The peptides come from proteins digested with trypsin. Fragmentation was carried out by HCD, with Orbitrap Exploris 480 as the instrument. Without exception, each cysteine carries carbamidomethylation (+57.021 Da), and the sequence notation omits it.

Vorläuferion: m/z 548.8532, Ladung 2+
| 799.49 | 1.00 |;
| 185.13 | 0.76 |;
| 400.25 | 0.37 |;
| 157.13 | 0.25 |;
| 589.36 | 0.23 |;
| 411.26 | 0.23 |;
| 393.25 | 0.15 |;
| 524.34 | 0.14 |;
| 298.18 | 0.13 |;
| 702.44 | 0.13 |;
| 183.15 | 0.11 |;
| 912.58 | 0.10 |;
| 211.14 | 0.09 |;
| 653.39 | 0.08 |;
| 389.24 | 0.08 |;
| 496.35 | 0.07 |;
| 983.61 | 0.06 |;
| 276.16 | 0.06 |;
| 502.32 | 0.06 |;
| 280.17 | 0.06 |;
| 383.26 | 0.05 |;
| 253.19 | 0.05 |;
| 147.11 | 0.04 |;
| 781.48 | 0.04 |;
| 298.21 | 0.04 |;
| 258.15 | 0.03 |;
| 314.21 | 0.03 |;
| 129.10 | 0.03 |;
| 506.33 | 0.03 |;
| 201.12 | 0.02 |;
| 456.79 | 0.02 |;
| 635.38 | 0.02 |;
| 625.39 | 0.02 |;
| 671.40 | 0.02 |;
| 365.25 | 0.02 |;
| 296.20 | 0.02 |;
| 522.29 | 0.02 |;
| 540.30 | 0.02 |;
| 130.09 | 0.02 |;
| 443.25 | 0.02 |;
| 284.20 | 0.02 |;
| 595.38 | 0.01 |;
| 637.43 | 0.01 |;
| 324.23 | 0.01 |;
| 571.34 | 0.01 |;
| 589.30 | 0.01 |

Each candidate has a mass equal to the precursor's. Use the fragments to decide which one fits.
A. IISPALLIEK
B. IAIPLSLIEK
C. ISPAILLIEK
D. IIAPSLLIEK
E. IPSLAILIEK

Selected: B, IAIPLSLIEK.

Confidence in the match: 99%
Matched peaks:
147.11,y1
276.16,y2
389.24,y3
502.32,y4
589.36,y5
702.44,y6
799.49,y7
400.25,y7++
912.58,y8
456.79,y8++
983.61,y9
185.13,b2
298.21,b3
595.38,b6
129.10,y1-H2O
130.09,y1-NH3
258.15,y2-H2O
571.34,y5-H2O
781.48,y7-H2O
157.13,a2
183.15,int. IP-CO
201.12,int. LS
211.14,int. IP
280.17,int. PLS-H2O
296.20,int. LSL-H2O
298.18,int. PLS
314.21,int. LSL
324.23,int. IPL
411.26,int. IPLS
443.25,int. SLIE
524.34,int. PLSLI
653.39,int. PLSLIE